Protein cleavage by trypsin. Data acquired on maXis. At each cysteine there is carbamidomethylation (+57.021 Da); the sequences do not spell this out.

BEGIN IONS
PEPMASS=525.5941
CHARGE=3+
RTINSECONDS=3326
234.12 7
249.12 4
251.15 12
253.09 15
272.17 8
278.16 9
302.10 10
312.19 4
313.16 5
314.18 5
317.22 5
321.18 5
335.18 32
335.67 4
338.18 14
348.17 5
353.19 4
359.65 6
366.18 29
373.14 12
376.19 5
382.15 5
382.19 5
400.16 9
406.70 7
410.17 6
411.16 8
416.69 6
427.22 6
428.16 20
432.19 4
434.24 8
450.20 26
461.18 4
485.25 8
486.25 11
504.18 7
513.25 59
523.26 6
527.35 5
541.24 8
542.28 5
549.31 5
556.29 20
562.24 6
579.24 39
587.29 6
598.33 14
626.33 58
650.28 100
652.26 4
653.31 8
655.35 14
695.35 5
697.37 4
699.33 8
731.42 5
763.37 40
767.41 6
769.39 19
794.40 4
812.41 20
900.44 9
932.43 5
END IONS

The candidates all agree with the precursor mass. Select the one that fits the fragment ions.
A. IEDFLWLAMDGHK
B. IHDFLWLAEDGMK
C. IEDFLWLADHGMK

Choice B, IHDFLWLAEDGMK.

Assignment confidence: 99%
Identified fragments: 278.16 (y2), 335.18 (y3), 450.20 (y4), 579.24 (y5), 650.28 (y6), 763.37 (y7), 382.19 (y7^2), 251.15 (b2), 366.18 (b3), 513.25 (b4), 626.33 (b5), 812.41 (b6), 406.70 (b6^2), 432.19 (y4-H2O), 348.17 (b3-H2O), 794.40 (b6-H2O), 338.18 (a3), 485.25 (a4), 598.33 (a5), 253.09 (internal HD), 302.10 (internal EDG), 373.14 (internal AEDG), 376.19 (internal DFL), 400.16 (internal HDF)